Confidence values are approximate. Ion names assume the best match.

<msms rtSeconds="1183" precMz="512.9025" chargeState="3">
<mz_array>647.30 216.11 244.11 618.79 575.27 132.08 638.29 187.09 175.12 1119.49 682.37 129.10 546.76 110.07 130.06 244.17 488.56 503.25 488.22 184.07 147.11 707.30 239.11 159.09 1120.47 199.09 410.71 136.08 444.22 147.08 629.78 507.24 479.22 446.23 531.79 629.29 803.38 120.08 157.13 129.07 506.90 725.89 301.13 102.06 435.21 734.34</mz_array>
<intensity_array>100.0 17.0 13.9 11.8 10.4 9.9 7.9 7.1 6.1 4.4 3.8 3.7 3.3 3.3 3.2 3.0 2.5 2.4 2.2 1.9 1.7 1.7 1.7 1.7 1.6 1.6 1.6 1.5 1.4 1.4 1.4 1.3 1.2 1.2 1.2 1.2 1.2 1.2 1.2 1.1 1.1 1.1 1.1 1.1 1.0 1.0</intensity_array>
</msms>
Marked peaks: 175.12 [y1], 444.22 [y4], 410.71 [y7++], 446.23 [y8++], 503.25 [y9++], 546.76 [y10++], 575.27 [y11++], 618.79 [y12++], 647.30 [y13++], 244.11 [b2], 301.13 [b3], 803.38 [y7-NH3], 638.29 [y13-H2O++], 216.11 [a2], 506.90 [parent-H2O+++], 129.07 [internal AG], 136.08 [Y immonium], 159.09 [W immonium], 507.24 [parent-H2O+++ isotope]
Rank 1: GWGSGSNAGYRGPDR, probability 99%
Chemical formula: C64H93N23O22
Theoretical neutral mass: 1535.6866 Da
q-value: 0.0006
Neutral mass: 1535.686 Da
Peptide ends: one end was not made by the enzyme
Order taken from the database: G1-W2, G9-R11, G12-D14

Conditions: Sample conditions: run type: standard; material: synthetic tryptic peptide pool. Spectra from Orbitrap Fusion ETD, fragmentation method HCD. Material: synthetic peptides.